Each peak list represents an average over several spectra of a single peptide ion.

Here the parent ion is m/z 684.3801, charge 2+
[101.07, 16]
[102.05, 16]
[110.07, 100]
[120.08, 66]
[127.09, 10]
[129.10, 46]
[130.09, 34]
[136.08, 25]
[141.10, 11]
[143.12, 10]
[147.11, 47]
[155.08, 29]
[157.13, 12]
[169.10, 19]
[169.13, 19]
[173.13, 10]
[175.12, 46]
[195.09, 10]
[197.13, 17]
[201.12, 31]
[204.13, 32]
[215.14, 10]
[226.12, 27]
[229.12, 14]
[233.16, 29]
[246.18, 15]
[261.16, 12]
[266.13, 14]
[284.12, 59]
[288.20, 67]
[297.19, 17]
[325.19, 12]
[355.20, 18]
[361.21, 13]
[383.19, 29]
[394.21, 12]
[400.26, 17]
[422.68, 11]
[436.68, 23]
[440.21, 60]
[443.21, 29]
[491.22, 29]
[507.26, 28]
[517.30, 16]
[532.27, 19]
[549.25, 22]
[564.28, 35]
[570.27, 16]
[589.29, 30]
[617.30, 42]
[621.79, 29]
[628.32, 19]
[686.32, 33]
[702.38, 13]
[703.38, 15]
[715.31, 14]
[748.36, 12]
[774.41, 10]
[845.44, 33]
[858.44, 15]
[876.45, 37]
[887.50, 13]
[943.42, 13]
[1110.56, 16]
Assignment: PGEVVAIIGPSGSGK (0.99)
PTMs: none; Explained intensity: 24%; Species: Escherichia coli; Residues the ladder does not order: P1-G2, V5-I7, P10-S13
Peak identities: 102.05 = imm(E) | 127.09 = a2 | 129.10 = y1-H2O | 130.09 = y1-NH3 | 147.11 = y1 | 155.08 = b2 | 204.13 = y2 | 284.12 = b3 | 355.20 = a4 | 383.19 = b4 | 532.27 = y6 | 589.29 = y7 | 702.38 = y8

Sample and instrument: Species of origin: Escherichia coli. Ions fragmented via HCD.